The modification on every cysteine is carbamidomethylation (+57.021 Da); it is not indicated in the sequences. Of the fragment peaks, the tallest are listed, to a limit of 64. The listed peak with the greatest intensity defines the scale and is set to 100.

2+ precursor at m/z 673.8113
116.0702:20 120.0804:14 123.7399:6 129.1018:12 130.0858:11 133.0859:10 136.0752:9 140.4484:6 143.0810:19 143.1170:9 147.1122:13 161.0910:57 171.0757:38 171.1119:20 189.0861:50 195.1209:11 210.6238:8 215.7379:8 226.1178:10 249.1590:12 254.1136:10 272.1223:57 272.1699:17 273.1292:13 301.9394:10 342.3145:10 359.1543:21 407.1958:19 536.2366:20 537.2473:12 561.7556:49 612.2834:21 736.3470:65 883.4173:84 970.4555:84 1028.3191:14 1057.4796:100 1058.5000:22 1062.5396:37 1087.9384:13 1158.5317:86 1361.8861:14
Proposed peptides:
* STTSSFSIEMEK	0.99
Theoretical neutral mass: 1345.6071 Da | Error: +0.7 ppm | Share of listed intensity explained: 65% | Taxon: Homo sapiens
Fragment annotation: imm. F (120.0804), y1-H2O (129.1018), y1-NH3 (130.0858), y1 (147.1122), a2 (161.0910), b2-H2O (171.0757), b2 (189.0861), b3-H2O (272.1223), b4-H2O (359.1543), y3 (407.1958), y4 (536.2366), y6 (736.3470), y7 (883.4173), y8 (970.4555), y9 (1057.4796), y10 (1158.5317)

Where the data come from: In terms of species, the sample is from Homo sapiens. Fragmentation = HCD.